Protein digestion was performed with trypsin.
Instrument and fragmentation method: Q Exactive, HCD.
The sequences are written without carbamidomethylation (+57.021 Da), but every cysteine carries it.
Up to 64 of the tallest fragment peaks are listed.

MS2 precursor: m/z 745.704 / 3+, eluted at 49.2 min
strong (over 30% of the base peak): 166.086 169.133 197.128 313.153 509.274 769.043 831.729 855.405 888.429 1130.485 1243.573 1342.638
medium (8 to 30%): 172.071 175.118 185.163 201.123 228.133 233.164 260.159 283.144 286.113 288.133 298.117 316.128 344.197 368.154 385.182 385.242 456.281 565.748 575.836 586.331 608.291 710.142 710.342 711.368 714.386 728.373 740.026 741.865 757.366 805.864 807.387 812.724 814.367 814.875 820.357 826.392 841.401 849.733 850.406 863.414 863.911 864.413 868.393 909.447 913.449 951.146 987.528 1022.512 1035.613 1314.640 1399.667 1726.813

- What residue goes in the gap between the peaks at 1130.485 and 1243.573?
  The residue mass of leucine or isoleucine (L/I) is 113.084, which matches the gap of 113.088.

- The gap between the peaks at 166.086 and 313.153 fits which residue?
  Peak-to-peak difference 147.067; matches phenylalanine (F), residue mass 147.068.

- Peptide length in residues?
  19 residues long.

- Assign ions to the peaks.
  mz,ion
166.09,y1
313.15,y2
509.27,y4
868.39,b7
1130.49,b9
565.75,b9++
1243.57,b10
1342.64,b11
1399.67,b12
1726.81,b15
863.91,b15++
805.86,b14-NH3++
855.41,b15-NH3++
283.14,a2
1314.64,a11
740.03,parent-NH3+++
286.11,int(GNN)
344.20,int(PVF)
385.18,int(VGNN)
864.41,b15++ iso1

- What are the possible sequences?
  FYTREGNFDLVGNNVPVFF
P(correct): 0.99
Alternative assignments: none

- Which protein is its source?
  Catalase isozyme 1 (CAT-1, P49319, Nicotiana tabacum), residues 126 to 144; number of other genes with the same peptide: 3.

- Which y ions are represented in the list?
  y1, y2 and y4.

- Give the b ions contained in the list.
  b7, b9, b10, b11, b12 and b15.